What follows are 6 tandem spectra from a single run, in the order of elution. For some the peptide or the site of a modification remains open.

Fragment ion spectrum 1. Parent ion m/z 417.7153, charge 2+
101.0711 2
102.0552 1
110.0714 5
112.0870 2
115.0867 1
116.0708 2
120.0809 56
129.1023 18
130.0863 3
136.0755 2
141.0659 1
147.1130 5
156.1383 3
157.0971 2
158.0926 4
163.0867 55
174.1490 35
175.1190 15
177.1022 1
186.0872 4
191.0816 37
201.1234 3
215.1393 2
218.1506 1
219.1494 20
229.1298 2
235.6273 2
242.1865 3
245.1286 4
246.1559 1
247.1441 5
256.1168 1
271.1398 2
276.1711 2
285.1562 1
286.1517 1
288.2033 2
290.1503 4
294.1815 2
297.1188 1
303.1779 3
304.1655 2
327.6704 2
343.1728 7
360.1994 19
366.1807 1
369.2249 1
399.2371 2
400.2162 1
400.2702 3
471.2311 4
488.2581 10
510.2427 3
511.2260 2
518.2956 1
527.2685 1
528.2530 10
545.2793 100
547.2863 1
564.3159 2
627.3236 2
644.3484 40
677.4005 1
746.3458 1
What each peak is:
ion	m/z
y6	545.2793
imm F	120.0809
a1	163.0867
y7	644.3484
b1	191.0816
y4	360.1994
int. VG-CO	129.1023
y1	175.1190
y6-NH3	528.2530
y5	488.2581
y4-NH3	343.1728
b2	290.1503
y1-NH3	158.0926
y5-NH3	471.2311
int. GQ	186.0872
y3	303.1779
y7-NH3	627.3236
imm Q	101.0711
imm R-NH3	112.0870
int. VG	157.0971
y2-NH3	229.1298
int. VGQ	285.1562
y3-NH3	286.1517
y2	246.1559
Suggested sequence: [Carbamyl]-FVGQGGAR (prob. 99%)
Protein: Uromodulin (UMOD, P07911)

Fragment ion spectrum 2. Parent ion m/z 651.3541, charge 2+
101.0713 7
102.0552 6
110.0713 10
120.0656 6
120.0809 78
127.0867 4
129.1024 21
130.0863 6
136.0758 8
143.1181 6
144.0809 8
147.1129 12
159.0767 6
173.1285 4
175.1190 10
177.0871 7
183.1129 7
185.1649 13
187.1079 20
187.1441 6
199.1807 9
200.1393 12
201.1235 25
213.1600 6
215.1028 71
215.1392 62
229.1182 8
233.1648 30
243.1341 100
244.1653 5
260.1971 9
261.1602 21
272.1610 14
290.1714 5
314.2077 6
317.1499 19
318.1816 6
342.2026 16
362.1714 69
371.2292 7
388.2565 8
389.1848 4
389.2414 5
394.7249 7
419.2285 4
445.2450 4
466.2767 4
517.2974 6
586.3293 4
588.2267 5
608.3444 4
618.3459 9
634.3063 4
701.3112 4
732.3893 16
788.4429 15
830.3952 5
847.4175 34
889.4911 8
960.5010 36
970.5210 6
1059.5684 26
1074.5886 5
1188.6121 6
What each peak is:
ion	m/z
b2	243.1341
a2	215.1392
y8	960.5010
y7	847.4175
y9	1059.5684
y1-H2O	129.1024
y6	732.3893
b3	342.2026
y1	147.1129
y5	618.3459
y2	260.1971
y3	388.2565
y3-NH3	371.2292
imm Q	101.0713
y10	1188.6121
y1-NH3	130.0863
y4	517.2974
a3	314.2077
imm E	102.0552
y7-NH3	830.3952
Suggested sequence: IEVLDNTQ[Deamidated]QLK (prob. 60%) / IEVLDNTQQ[Deamidated]LK (prob. 35%)
These differ only in where the modification sits.
Protein: Phenylalanine-4-hydroxylase (PAH, P00439)

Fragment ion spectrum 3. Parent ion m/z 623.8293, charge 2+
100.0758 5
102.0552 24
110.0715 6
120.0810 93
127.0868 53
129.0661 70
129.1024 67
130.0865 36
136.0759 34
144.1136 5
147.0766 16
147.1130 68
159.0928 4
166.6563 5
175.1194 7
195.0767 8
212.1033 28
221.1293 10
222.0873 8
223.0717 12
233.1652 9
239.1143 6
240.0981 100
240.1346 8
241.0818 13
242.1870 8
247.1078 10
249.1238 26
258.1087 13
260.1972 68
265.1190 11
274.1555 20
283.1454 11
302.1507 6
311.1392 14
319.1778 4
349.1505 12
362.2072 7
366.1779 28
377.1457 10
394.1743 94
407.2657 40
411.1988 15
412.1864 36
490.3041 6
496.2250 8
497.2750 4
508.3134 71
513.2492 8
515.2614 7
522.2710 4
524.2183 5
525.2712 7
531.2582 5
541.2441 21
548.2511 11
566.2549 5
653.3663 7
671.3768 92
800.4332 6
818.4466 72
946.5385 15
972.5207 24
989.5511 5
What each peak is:
ion	m/z
b2-H2O	240.0981
imm F	120.0810
y5	671.3768
y6	818.4466
y4	508.3134
y1	147.1130
y2	260.1972
y1-H2O	129.1024
y3	407.2657
y1-NH3	130.0865
b3-NH3	412.1864
imm Y	136.0759
int. TF	249.1238
y7-NH3	972.5207
a1	102.0552
b3-H2O	411.1988
int. FY	311.1392
b2	258.1087
b2-NH3	241.0818
int. FY-CO	283.1454
int. YT	265.1190
int. TF-CO	221.1293
int. YT-H2O	247.1078
y2-H2O	242.1870
y5-H2O	653.3663
int. YTFL	525.2712
int. TFL	362.2072
y6-H2O	800.4332
y4-H2O	490.3041
y7	989.5511
int. K[Carbamyl]F	319.1778
Suggested sequence: EQK[Carbamyl]FYTFLK (prob. 70%) / [Carbamyl]-EQKFYTFLK (prob. 30%)
These differ only in where the modification sits.
Protein: Glutathione peroxidase 3 (GPX3, P22352)

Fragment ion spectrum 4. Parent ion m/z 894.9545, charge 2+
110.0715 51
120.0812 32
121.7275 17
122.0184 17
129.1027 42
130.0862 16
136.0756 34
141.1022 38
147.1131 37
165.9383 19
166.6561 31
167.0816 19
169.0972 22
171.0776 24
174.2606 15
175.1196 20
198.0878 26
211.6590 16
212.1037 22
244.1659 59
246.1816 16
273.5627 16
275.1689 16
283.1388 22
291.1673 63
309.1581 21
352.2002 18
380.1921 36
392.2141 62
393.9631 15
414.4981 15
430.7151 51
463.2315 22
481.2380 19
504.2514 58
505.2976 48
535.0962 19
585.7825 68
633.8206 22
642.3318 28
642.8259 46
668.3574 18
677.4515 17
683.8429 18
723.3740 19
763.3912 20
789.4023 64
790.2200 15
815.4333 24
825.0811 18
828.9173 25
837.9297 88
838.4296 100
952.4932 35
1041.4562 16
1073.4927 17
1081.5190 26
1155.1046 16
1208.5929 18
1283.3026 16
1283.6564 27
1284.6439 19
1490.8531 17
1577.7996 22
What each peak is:
ion	m/z
y15²⁺ isotope	838.4296
y15²⁺	837.9297
y14²⁺	789.4023
y3	291.1673
y4	392.2141
imm H	110.0715
y5	505.2976
y1-H2O	129.1027
y1	147.1131
int. LEH	380.1921
y8	952.4932
imm Y	136.0756
imm F	120.0812
y9	1081.5190
y15-H2O²⁺	828.9173
y7	815.4333
int. PNA	283.1388
b2	212.1037
y14	1577.7996
b3	309.1581
int. TLEH	481.2380
y6	668.3574
y1-NH3	130.0862
Suggested sequence: [Carbamyl]-APPNATLEHFYLTSGK (prob. 98%)
Protein: Ceramide synthase 2 (CERS2, Q96G23)

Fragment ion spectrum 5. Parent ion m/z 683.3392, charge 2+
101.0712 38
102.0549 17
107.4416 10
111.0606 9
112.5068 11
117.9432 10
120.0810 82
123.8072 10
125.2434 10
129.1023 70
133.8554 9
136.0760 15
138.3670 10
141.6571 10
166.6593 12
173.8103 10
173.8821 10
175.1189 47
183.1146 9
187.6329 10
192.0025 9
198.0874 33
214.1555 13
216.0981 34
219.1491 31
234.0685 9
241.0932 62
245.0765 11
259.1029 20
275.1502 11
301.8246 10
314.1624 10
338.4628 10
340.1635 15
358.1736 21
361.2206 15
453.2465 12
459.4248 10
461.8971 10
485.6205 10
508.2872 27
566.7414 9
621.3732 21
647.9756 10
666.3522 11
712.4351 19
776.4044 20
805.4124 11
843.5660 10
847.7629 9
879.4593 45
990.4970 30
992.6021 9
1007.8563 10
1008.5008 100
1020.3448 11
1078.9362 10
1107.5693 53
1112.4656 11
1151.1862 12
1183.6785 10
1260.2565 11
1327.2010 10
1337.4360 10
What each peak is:
ion	m/z
y8	1008.5008
imm F	120.0810
b2-H2O	241.0932
y9	1107.5693
y1	175.1189
y7	879.4593
imm Q	101.0712
y8-H2O	990.4970
y4	508.2872
b3	358.1736
y5	621.3732
b2	259.1029
imm E	102.0549
y3	361.2206
b3-H2O	340.1635
Suggested sequence: [Carbamyl]-SQVEEELFSVR (prob. 99%)
Protein: Plectin (PLEC, Q15149)

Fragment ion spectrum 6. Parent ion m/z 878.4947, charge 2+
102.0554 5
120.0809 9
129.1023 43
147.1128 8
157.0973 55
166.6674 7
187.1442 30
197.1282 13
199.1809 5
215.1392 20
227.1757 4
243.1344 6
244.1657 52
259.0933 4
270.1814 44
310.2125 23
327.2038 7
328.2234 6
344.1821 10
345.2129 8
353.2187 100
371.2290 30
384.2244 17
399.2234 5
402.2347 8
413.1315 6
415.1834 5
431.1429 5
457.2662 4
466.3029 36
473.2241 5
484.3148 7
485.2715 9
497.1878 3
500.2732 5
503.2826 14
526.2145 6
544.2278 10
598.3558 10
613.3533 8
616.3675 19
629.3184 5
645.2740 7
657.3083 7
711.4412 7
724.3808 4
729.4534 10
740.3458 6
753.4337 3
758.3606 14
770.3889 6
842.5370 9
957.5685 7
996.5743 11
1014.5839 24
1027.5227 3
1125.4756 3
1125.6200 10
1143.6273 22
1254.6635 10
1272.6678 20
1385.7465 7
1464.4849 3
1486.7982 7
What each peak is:
ion	m/z
b3-H2O	353.2187
b1	157.0973
y2	244.1657
b2	270.1814
a1	129.1023
b4-H2O	466.3029
b3	371.2290
int. IT-CO	187.1442
y10	1014.5839
int. ITL-H2O	310.2125
y11	1143.6273
int. IT	215.1392
y12	1272.6678
y6	616.3675
y4-H2O	384.2244
y5	503.2826
int. IT-H2O	197.1282
y10-H2O	996.5743
y6-H2O	598.3558
int. TLE	344.1821
y11-H2O	1125.6200
y12-H2O	1254.6635
y7	729.4534
y8	842.5370
y5-H2O	485.2715
y4	402.2347
y1	147.1128
y3	345.2129
b5	613.3533
y9	957.5685
b4	484.3148
y13	1385.7465
y3-H2O	327.2038
y7-H2O	711.4412
y14	1486.7982
int. LE	243.1344
int. ITL	328.2234
int. EGDI	415.1834
int. GDII	399.2234
int. II-CO	199.1809
int. TLEE	473.2241
int. EEGD	431.1429
imm E	102.0554
int. ITLE	457.2662
int. II	227.1757
int. EE	259.0933
b6-H2O	724.3808
b9	1027.5227
Suggested sequence: [Carbamyl]-IITLEEGDIILTGTPK (prob. 99%)
Protein: Oxaloacetate tautomerase FAHD1, mitochondrial (FAHD1, Q6P587)

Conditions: The sample analysed here came from Homo sapiens. Experimental condition: clinical group: histologically normal; time: adult; material: kidney; extract: basic reversed-phase peptide fractionation; method: basic reversed-phase fractionation, LTQ Orbitrap Velos; fraction: 17. The proteins underwent trypsin digestion. The spectra were recorded with HCD fragmentation.